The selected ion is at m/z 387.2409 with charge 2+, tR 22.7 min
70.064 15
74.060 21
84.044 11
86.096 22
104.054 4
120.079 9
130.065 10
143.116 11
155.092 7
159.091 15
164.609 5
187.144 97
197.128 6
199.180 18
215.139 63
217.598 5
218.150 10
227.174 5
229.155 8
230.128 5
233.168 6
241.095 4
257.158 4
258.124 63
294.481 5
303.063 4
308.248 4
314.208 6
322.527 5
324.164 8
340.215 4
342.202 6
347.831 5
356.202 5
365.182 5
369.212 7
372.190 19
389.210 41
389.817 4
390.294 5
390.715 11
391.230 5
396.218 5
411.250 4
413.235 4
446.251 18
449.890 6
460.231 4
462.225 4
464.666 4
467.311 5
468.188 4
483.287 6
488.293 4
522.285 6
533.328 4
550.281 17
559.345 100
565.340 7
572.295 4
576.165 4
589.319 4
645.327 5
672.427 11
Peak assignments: 218.15 (y2 +AK), 559.35 (y5 +LDL), 672.43 (y6 +L), 215.14 (b2 +TL), 314.21 (y3-NH3), 197.13 (b2-H2O), 74.06 (a1), 187.14 (a2), 199.18 (internal-LL-CO), 227.17 (internal-LL), 342.20 (internal-LLD), 86.10 (imm. L/I)
Potential peptides:
#1 TLLDLAK: 0.80
#2 something else: 0.20
Measured neutral mass: 772.467 Da

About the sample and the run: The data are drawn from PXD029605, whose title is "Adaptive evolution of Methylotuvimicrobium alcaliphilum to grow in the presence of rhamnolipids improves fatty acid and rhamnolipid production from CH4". This sample is of Methylotuvimicrobium alcaliphilum 20Z origin. Conditions of this sample: material: cells; medium: Pi medium with methane. Proteolytic enzyme: trypsin. The instrument used was 6550 iFunnel Q-TOF LC/MS.